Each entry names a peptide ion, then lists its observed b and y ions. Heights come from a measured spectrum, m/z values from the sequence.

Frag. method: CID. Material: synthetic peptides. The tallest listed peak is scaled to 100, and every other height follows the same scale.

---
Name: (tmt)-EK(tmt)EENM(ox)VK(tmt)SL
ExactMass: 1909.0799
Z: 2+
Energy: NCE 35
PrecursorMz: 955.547
mz: [359.213,544.803,576.392,618.321,667.855,675.460,716.471,776.444,822.496,845.513,846.484,890.000,936.539,974.556,1065.581,1088.599,1194.624,1235.634,1334.703,1551.882,1691.961]
int: [3,1,32,3,3,11,14,47,6,74,100,51,17,29,14,20,7,6,11,3,10]
ion: ["b1+","b5++","y3+","b6++","b7++","y4+","b2+","y9++","y5+","b3+","b8++","b9++","y6+","b4+","y7+","b5+","y8+","b6+","b7+","y9+","b8+"]

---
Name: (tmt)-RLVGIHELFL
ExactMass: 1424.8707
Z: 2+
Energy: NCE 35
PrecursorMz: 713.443
mz: [279.170,329.682,384.768,386.271,453.298,499.355,517.819,574.361,598.424,647.895,655.445,658.356,768.529,828.461,905.588,1034.631,1147.715]
int: [1,4,1,2,15,2,48,62,6,100,2,12,13,2,5,3,2]
ion: ["y2+","y5++","b5++","b1+","b6++","b2+","b7++","b8++","b3+","b9++","b4+","y5+","b5+","y7+","b6+","b7+","b8+"]

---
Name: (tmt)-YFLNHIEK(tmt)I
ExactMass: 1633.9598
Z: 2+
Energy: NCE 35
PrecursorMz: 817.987
mz: [366.247,393.234,452.748,489.360,540.302,548.340,573.811,618.402,621.874,653.386,731.486,752.440,767.429,868.545,904.488,982.588,1017.572,1095.672,1146.615,1242.741]
int: [1,19,1,29,27,1,14,37,9,25,38,100,31,26,26,24,20,16,18,16]
ion: ["y4++","b1+","b5++","y2+","b2+","y7++","b7++","y3+","y8++","b3+","y4+","b8++","b4+","y5+","b5+","y6+","b6+","y7+","b7+","y8+"]

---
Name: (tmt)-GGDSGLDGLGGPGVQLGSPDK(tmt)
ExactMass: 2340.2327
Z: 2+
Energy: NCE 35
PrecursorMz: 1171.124
mz: [376.276,459.240,491.303,546.272,588.355,603.294,675.387,716.378,732.409,813.438,831.405,845.493,888.426,973.552,1001.510,1058.532,1072.620,1115.553,1129.641,1226.694,1269.627,1283.716,1340.737,1368.696,1453.821,1496.754,1510.843,1609.838,1625.870,1666.860,1753.892,1795.975,1883.007,1965.972]
int: [16,24,1,2,18,4,6,7,16,4,100,13,8,16,20,13,3,17,2,15,4,11,26,14,2,11,67,9,4,4,8,1,11,13]
ion: ["y1+","b3+","y2+","b4+","y3+","b5+","y4+","b6+","y5+","y15++","b7+","y6+","b8+","y7+","b9+","b10+","y8+","b11+","y9+","y10+","b13+","y11+","y12+","b14+","y13+","b15+","y14+","b16+","y15+","b17+","b18+","y17+","y18+","b20+"]

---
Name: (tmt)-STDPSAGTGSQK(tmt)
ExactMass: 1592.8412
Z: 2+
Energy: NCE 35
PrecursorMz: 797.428
mz: [317.202,376.276,418.250,533.277,591.366,630.330,648.388,717.362,749.435,788.399,806.457,845.420,877.494,964.526,1003.489,1061.579,1176.606,1218.580,1277.653]
int: [1,3,2,91,2,2,3,4,5,21,3,2,5,1,2,100,1,2,1]
ion: ["b1+","y1+","b2+","b3+","y3+","b4+","y4+","b5+","y5+","b6+","y6+","b7+","y7+","y8+","b9+","y9+","y10+","b11+","y11+"]

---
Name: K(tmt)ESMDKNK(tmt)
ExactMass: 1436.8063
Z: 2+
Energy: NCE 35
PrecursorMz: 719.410
mz: [376.276,432.744,474.755,476.260,490.319,531.776,574.340,618.414,705.380,733.441,864.481,948.502,951.513,1062.545,1080.556]
int: [100,3,8,1,7,7,10,1,14,12,8,1,2,10,3]
ion: ["y1+","y5++","b6++","y6++","y2+","b7++","b3+","y3+","b4+","y4+","y5+","b6+","y6+","b7+","y7+"]

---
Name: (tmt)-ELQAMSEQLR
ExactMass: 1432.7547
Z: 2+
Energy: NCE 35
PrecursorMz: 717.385
mz: [288.203,359.213,382.192,416.262,417.711,472.297,545.304,600.355,632.336,671.393,763.377,802.433,834.414,889.465,962.472,1018.508,1075.556,1146.566,1259.650]
int: [4,81,6,54,6,50,11,85,30,83,40,82,75,35,71,69,100,51,37]
ion: ["y2+","b1+","y6++","y3+","y7++","b2+","y4+","b3+","y5+","b4+","y6+","b5+","y7+","b6+","y8+","b7+","y9+","b8+","b9+"]

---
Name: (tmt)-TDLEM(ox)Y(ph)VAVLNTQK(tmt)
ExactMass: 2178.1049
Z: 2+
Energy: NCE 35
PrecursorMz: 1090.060
mz: [331.218,376.276,446.245,504.334,559.329,605.382,688.371,719.425,746.378,810.899,832.509,835.407,867.441,924.954,931.577,1002.615,1078.437,1101.683,1177.505,1248.542,1344.713,1347.610,1460.695,1491.748,1574.737,1675.785,1733.875,1803.844,1848.902]
int: [4,21,57,14,22,22,39,53,1,1,100,8,1,2,35,53,4,18,20,25,11,51,26,14,10,1,24,6,4]
ion: ["b1+","y1+","b2+","y2+","b3+","y3+","b4+","y4+","y10++","y11++","y5+","b5+","y12++","y13++","y6+","y7+","b6+","y8+","b7+","b8+","y9+","b9+","b10+","y10+","b11+","b12+","y12+","b13+","y13+"]

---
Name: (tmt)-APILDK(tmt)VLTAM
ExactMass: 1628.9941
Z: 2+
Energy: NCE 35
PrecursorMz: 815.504
mz: [301.207,398.260,435.227,446.280,511.344,534.296,548.860,560.336,598.394,624.428,654.936,665.404,705.460,739.455,740.979,891.553,1006.580,1096.713,1119.665,1195.781,1232.749,1308.865,1329.801]
int: [38,6,2,2,12,2,29,2,48,12,100,5,67,79,99,73,15,3,12,3,2,1,64]
ion: ["b1+","b2+","y4+","y6++","b3+","y5+","b6++","y8++","b7++","b4+","b8++","y10++","b9++","b5+","b10++","y6+","y7+","b6+","y8+","b7+","y9+","b8+","y10+"]

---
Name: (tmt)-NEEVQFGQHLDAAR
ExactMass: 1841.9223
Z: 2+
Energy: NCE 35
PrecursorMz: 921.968
mz: [317.193,344.213,432.220,434.225,473.256,507.759,545.304,602.298,649.820,682.363,701.367,706.362,763.875,799.394,810.422,829.425,834.913,867.443,976.494,1014.512,1033.515,1142.570,1161.574,1241.639,1298.633,1370.681,1411.717,1499.724,1526.744,1597.781,1668.818]
int: [52,19,26,1,44,2,14,100,22,30,43,12,48,42,9,60,31,67,34,54,19,41,35,58,15,28,10,16,85,5,26]
ion: ["y3+","b1+","y4+","y8++","b2+","y9++","y5+","b3+","b9++","y6+","b4+","b10++","b11++","b12++","y7+","b5+","b13++","y8+","b6+","y9+","b7+","y10+","b8+","y11+","b9+","y12+","b10+","y13+","b11+","b12+","b13+"]

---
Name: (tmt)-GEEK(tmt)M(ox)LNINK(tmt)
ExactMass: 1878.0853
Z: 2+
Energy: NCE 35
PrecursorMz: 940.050
mz: [287.192,376.276,416.234,489.286,490.319,545.277,603.403,638.852,667.915,695.394,717.446,732.436,752.416,796.958,830.530,902.535,977.565,1049.570,1162.654,1276.697,1334.823,1389.781,1463.866,1503.824,1592.908]
int: [2,42,17,4,43,26,25,9,30,8,42,42,13,4,100,43,13,11,15,17,15,21,8,19,2]
ion: ["b1+","y1+","b2+","y6++","y2+","b3+","y3+","b7++","y7++","b8++","y4+","y8++","b9++","y9++","y5+","b4+","y6+","b5+","b6+","b7+","y7+","b8+","y8+","b9+","y9+"]

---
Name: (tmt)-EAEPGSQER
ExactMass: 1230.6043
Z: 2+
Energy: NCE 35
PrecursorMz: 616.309
mz: [175.119,304.162,359.213,401.688,430.250,432.220,437.207,519.252,559.292,576.274,656.345,673.326,713.367,800.399,802.369,873.406,928.457,1057.500]
int: [5,3,17,2,17,3,1,6,100,12,6,87,9,8,8,22,9,23]
ion: ["y1+","y2+","b1+","y7++","b2+","y3+","y8++","y4+","b3+","y5+","b4+","y6+","b5+","b6+","y7+","y8+","b7+","b8+"]

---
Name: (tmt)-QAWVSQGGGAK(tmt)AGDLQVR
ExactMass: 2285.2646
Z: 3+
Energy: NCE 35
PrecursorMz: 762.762
mz: [274.187,358.229,402.246,429.266,515.330,558.340,593.859,615.345,622.370,630.357,650.880,679.391,687.378,714.414,743.420,764.935,786.936,800.454,801.446,828.965,836.471,886.478,929.504,943.020,965.029,986.526,1007.050,1043.547,1056.584,1100.569,1115.673,1171.606,1300.753,1357.775,1572.865,1671.934]
int: [1,14,2,12,100,5,3,18,4,3,12,17,9,20,20,4,27,8,7,3,16,98,28,8,49,4,17,2,26,3,3,4,2,2,2,1]
ion: ["y2+","b1+","y3+","b2+","y4+","y8++","y9++","b3+","y10++","y5+","y11++","y12++","y6+","b4+","y13++","b11++","y14++","b12++","b5+","b13++","y15++","b14++","b6+","b15++","y17++","b7+","b16++","b8+","b17++","b9+","y8+","b10+","y11+","y12+","y14+","y15+"]

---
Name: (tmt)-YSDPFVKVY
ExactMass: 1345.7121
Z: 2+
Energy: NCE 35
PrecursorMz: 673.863
mz: [281.150,376.721,393.234,409.245,508.313,533.792,583.326,595.292,655.381,692.345,752.434,839.414,938.482,954.493,1066.577]
int: [2,36,5,3,42,20,100,21,14,6,9,18,10,6,8]
ion: ["y2+","y6++","b1+","y3+","y4+","b7++","b8++","b3+","y5+","b4+","y6+","b5+","b6+","y8+","b7+"]